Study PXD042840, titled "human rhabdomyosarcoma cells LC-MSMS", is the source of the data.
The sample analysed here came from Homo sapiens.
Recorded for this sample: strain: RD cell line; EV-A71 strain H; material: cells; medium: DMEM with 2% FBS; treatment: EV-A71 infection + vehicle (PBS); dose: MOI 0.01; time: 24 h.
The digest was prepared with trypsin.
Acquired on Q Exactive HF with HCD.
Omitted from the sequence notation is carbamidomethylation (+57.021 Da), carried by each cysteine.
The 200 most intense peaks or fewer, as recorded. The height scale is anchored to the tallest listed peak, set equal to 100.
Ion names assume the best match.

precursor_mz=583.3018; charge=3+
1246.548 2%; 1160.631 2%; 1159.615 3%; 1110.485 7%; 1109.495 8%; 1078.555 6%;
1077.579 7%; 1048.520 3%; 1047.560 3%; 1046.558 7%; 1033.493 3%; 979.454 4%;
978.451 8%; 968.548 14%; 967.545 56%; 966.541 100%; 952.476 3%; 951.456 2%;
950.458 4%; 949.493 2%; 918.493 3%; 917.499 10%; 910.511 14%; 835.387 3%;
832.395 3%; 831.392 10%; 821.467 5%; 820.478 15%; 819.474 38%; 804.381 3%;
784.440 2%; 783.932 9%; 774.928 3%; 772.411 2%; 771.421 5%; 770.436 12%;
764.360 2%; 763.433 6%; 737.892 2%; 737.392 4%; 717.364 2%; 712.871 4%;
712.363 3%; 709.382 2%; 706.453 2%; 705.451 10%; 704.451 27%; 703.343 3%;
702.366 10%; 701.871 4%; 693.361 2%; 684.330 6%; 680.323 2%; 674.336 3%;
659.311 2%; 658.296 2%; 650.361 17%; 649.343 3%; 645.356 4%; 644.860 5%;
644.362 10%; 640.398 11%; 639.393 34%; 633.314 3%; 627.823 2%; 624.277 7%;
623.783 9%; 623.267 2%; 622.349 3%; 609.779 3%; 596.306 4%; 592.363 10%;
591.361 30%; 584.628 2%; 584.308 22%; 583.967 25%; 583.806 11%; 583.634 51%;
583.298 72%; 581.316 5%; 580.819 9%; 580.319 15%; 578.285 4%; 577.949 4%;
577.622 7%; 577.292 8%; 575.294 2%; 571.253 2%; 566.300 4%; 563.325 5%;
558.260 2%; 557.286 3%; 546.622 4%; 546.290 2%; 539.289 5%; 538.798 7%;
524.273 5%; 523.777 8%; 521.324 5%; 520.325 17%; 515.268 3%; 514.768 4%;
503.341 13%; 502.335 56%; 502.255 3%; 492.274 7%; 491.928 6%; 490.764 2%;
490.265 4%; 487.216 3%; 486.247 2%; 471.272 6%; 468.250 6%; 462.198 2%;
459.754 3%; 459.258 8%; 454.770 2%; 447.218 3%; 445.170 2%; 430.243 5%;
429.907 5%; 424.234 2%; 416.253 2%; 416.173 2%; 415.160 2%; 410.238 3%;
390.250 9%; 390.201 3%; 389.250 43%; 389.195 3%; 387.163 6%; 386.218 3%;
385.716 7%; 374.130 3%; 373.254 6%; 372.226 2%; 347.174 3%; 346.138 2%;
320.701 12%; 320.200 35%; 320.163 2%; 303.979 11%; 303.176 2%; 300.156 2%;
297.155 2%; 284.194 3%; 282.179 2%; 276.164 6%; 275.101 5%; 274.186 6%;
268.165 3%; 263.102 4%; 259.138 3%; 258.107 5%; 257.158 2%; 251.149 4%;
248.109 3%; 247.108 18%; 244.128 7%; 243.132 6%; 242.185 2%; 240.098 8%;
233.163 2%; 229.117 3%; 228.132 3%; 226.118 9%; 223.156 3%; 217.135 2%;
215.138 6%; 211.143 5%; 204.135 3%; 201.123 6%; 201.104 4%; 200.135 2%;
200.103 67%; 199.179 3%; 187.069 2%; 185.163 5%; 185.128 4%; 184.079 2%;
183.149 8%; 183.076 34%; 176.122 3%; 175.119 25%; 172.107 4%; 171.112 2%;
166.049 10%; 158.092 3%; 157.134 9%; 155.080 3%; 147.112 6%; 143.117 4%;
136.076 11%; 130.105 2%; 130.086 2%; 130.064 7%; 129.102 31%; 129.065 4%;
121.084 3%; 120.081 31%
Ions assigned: 175.119 [y1 +R], 276.164 [y2 +T], 389.250 [y3 +L], 502.335 [y4 +I], 639.393 [y5 +H], 320.200 [y5^2], 770.436 [y6 +M], 385.716 [y6^2], 917.499 [y7 +F], 459.258 [y7^2], 1046.558 [y8 +E], 523.777 [y8^2], 1159.615 [y9 +L], 580.319 [y9^2], 644.362 [y10^2 +K], 701.871 [y11^2 +D], 737.392 [y12^2 +A], 546.290 [y13^3 +Y], 275.101 [b2 +(-17.03)-QY], 346.138 [b3 +A], 831.392 [b7], 978.451 [b8 +F], 1109.495 [b9 +M], 1246.548 [b10 +H], 623.783 [b10^2], 680.323 [b11^2 +I], 158.092 [y1-NH3], 259.138 [y2-NH3], 372.226 [y3-NH3], 514.768 [y8-H2O^2], 693.361 [y11-NH3^2], 571.253 [b5-H2O], 684.330 [b6-H2O], 247.108 [a2], 950.458 [a8], 577.292 [parent-H2O^3], 583.298 [parent^3], 390.201 [int LEF], 416.173 [int FMH], 120.081 [imm(F)], 136.076 [imm(Y)], 121.084 [imm(F)+i], 176.122 [y1+i], 248.109 [a2+i], 320.701 [y5^2+i], 386.218 [y6^2+i], 390.250 [y3+i], 503.341 [y4+i], 515.268 [y8-H2O^2+i], 577.622 [parent-H2O^3+i], 580.819 [y9^2+i], 581.316 [y9^2+2i], 583.634 [parent^3+i], 583.967 [parent^3+2i], 640.398 [y5+i], 644.860 [y10^2+i], 645.356 [y10^2+2i], 737.892 [y12^2+i], 832.395 [b7+i], 951.456 [a8+i], 979.454 [b8+i], 1047.560 [y8+i]
Best hit: (-17.03)-QYADKLEFMHILTR (confidence 0.99)
Molecular formula: C80H122N20O22S
Calculated mass: 1746.8763 Da
Precursor error: +4.1 ppm
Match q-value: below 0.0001
Protein: Caspase-3 (CASP3, P42574)
Taxon: Homo sapiens
Probably co-isolated: AQFDLAFVVR/2 at m/z 583.32, with 200.103 [b2], 274.186 [y2], 347.174 [b3], 373.254 [y3], 462.198 [b4], 520.325 [y4], 591.361 [y5], 819.474 [y7], 966.541 [y8]